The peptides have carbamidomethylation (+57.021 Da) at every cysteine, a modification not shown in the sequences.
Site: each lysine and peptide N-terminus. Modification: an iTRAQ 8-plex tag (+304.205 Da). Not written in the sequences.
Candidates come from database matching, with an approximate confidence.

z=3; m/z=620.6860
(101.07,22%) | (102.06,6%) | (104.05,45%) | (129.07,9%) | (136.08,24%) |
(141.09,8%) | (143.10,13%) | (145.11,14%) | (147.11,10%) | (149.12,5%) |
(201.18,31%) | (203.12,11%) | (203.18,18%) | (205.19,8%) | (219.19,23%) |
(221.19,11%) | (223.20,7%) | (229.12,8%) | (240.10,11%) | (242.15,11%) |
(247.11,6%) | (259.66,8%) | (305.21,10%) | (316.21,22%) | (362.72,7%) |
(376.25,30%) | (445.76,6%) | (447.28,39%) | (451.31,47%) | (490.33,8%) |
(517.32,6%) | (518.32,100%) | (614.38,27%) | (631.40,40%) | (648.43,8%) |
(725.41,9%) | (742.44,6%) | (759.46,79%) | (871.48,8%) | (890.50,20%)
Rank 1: AAALQMVEQYK
Estimated probability: 99%
Modified residues: only the fixed ones | Explained intensity: 68% | Cleavages seen: 10 of 10 | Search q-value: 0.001 | Precursor neutral mass: 1859.036 Da
Peak labels: y1 451.31; y2 614.38; y3 742.44; y4 871.48; b1 376.25; b2 447.28; b3 518.32; b4 631.40; b5 759.46; b6 890.50; y3-NH3 725.41; a3 490.33; int(VE) 229.12; int(LQ) 242.15; imm. Q 101.07; imm. E 102.06; imm. M 104.05; imm. Y 136.08

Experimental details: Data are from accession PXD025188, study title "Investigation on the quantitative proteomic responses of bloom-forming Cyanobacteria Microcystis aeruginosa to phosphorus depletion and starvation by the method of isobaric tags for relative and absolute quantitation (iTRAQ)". Organism(s): Microcystis aeruginosa. Conditions of this sample: strain: FACHB-905; material: cells; medium: BG-11 with varied phosphorus; time: 7 days; mixed conditions: phosphorus 5.4 mg/L (2 replicates), 0.054 mg/L (3 replicates), 0 mg/L (3 replicates); fraction: SCX fraction 6. Enzyme used for proteolysis: trypsin. Mass spectrometer Q Exactive HF, fragmentation HCD.